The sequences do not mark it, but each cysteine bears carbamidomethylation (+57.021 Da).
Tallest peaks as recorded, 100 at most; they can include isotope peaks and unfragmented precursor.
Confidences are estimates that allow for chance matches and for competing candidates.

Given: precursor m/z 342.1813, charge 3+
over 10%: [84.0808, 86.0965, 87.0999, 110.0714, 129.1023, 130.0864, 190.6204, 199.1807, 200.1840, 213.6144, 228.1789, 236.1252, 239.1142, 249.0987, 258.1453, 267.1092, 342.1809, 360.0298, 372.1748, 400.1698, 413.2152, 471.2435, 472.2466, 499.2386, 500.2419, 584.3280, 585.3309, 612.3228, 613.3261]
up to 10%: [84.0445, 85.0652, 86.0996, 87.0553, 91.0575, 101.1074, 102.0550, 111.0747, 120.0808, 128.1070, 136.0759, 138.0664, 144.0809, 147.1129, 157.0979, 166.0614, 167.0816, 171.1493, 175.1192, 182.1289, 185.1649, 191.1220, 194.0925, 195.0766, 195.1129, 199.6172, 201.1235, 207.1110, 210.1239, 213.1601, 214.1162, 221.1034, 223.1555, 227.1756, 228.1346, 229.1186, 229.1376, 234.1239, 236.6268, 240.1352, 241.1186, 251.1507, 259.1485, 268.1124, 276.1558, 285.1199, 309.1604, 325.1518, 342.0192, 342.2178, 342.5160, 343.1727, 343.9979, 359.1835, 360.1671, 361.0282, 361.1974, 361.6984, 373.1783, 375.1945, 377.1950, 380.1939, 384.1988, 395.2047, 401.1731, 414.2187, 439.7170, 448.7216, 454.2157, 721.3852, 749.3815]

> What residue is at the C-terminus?
Residue: lysine (K).

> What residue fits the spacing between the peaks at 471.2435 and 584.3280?
A residue mass of 113.0841, that of leucine or isoleucine (L/I), matches the observed gap of 113.0845.

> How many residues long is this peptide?
Peptide length = 8 residues.

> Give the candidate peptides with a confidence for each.
(ac)-ITN(deam)VLM(ox)FK (85%)

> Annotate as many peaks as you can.
86.0965: Imm-L/I, 471.2435: b4, 84.0808: Imm-K-17, 372.1748: b3, 584.3280: b5, 129.1023: y1-18, 87.0999: Imm-L/I+i, 472.2466: b4+i, 585.3309: b5+i, 130.0864: y1-17, 342.1809: precursor^3, 147.1129: y1, 120.0808: Imm-F, 373.1783: b3+i, 342.5160: precursor^3+i, 454.2157: b4-17, 128.1070: a1, 101.1074: Imm-K